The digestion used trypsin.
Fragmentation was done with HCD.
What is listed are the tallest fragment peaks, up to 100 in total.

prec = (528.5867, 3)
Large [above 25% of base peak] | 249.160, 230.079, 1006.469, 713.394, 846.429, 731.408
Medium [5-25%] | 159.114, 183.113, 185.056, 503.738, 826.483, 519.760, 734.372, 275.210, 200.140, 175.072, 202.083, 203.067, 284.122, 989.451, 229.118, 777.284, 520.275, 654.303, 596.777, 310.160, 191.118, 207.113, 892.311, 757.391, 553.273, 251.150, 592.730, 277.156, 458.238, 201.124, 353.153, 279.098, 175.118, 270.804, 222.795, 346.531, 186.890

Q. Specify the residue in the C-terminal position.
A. Lysine, K.

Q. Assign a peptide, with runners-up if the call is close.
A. YLDSVC[Carbamidomethyl]DNDNLKK
Certainty: very strong, 99%

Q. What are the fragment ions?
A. y2 at 275.21, y6 at 731.41, y7 at 846.43, y8 at 1006.47, y8++ at 503.74, y9++ at 553.27, y11++ at 654.30, b2 at 277.16, y6-H2O at 713.39, y8-NH3 at 989.45, a2 at 249.16, DS-CO internal at 175.07, DS-H2O internal at 185.06, LD-CO internal at 201.12, DN-CO internal at 202.08, DS internal at 203.07, LD internal at 229.12, DN internal at 230.08

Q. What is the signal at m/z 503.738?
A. The peak at m/z 503.738 is assigned to y8++, which represents the last 8 residues (CDNDNLKK), charge 2+.

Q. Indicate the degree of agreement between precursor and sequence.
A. The calculated m/z is 528.5839, so the error is +5.4 ppm.